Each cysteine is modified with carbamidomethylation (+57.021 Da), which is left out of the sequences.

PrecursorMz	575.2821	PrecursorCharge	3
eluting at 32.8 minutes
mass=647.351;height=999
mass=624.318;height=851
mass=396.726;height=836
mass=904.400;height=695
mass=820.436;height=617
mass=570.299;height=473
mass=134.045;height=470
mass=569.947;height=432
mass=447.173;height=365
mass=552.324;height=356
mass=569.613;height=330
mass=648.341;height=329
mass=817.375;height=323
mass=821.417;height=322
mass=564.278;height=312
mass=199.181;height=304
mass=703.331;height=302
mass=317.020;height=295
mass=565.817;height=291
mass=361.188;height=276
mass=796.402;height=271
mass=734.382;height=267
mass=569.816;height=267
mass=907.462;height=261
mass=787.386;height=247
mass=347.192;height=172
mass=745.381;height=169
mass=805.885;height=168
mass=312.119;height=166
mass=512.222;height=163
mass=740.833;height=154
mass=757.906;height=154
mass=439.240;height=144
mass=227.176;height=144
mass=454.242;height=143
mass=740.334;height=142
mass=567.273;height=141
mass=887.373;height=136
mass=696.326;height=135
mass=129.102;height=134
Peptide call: ILEHMPVSNQKPDTD
Confidence: secure, 99%
Matched intensity: 51%
From protein: Probable ATP-dependent RNA helicase DDX23 (DDX23, Q9BUQ8)
Residues: 566-580
Protein's organism: Homo sapiens
Observed mass: 1722.824 Da
Order not shown by the fragments: E3-M5, Q10-K11, P12-D13
Peak identities: 624.318 [b(5)], 904.400 [y(8)], 820.436 [b(7)], 134.045 [y(1)], 569.947 [precursor-17(3+) iso1], 447.173 [y(4)], 569.613 [precursor-17(3+)], 817.375 [y(7)], 199.181 [a(2)], 703.331 [y(6)], 361.188 [b(6)(2+)], 907.462 [b(8)], 787.386 [b(14)-17(2+)], 745.381 [b(13)(2+)], 805.885 [y(14)(2+)], 740.833 [y(13)-17(2+)], 227.176 [b(2)], 454.242 [b(8)(2+)], 740.334 [y(13)-18(2+)], 887.373 [y(8)-17]

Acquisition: The sample material stems from Homo sapiens. Ions fragmented via HCD.